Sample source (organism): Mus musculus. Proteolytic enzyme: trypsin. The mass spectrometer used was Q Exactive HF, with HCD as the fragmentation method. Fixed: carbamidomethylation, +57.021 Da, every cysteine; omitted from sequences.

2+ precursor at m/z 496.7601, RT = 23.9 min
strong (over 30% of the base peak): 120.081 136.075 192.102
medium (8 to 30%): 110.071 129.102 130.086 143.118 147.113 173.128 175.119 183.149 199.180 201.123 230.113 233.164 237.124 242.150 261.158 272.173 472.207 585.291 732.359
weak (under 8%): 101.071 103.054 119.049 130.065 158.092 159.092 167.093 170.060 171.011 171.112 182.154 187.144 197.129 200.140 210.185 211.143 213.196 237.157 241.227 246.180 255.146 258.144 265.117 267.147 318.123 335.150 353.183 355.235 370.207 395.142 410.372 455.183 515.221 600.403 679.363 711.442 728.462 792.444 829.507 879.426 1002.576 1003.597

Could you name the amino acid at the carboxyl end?
Arginine [R].

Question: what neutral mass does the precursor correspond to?
That works out to 991.506 Da: (m/z − 1.00728) × 2.

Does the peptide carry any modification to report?
No reportable modification.

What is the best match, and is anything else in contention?
LFFIHCR
Probability correct: 0.99

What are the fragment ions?
immonium F 120.081; a2 233.164; y1 175.119; y5 732.359; immonium H 110.071; b2 261.158; y3 472.207; y4 585.291; y2 335.150; y6 879.426; y1-NH3 158.092; y3-NH3 455.183; y2-NH3 318.123

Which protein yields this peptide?
NACHT, LRR and PYD domains-containing protein 3 (Nlrp3, Q8R4B8), residues 252 to 258.

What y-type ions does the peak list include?
y1, y2, y3, y4, y5 and y6.